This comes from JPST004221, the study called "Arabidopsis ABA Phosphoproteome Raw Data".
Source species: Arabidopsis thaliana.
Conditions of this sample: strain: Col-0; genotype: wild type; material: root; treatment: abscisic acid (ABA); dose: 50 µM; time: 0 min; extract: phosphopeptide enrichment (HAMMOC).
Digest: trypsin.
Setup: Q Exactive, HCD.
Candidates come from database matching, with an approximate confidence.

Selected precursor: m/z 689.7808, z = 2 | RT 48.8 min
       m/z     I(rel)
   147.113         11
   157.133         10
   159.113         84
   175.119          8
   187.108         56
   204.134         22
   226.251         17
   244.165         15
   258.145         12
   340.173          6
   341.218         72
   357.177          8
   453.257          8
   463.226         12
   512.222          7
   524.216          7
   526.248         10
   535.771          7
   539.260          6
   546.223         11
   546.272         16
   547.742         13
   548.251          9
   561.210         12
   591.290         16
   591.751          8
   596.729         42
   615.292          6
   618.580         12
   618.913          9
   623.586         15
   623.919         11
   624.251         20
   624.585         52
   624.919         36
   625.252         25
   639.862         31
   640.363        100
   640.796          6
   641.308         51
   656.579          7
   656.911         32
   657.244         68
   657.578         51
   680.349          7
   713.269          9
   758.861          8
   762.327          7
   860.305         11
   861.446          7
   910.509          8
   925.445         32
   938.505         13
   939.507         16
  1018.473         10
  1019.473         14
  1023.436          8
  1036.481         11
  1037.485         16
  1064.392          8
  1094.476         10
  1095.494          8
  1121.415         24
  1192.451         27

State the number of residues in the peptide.
It has 13 residues.

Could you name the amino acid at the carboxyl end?
Lysine, written K.

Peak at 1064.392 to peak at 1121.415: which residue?
Difference 57.023, in line with glycine (G) (residue mass 57.021).

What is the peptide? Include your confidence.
{"SVAGGFM[Oxidation]S[Phospho]PNMGK": "secure"}

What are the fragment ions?
y1+ at 147.113; a2+ at 159.113; b2+ at 187.108; y2+ at 204.134; b3+ at 258.145; y10-H3PO4++ at 512.222; y5+ at 546.272; y11-H3PO4++ at 547.742; y10++ at 561.210; y11++ at 596.729; y6-H3PO4+ at 615.292; precursor-H3PO4++ at 640.796; y6+ at 713.269; y7-H3PO4+ at 762.327; y7+ at 860.305; y10-H3PO4+ at 1023.436; y9+ at 1064.392; y11-H3PO4+ at 1094.476; y10+ at 1121.415; y11+ at 1192.451

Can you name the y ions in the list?
y1, y2, y5, y6, y7, y9, y10 and y11.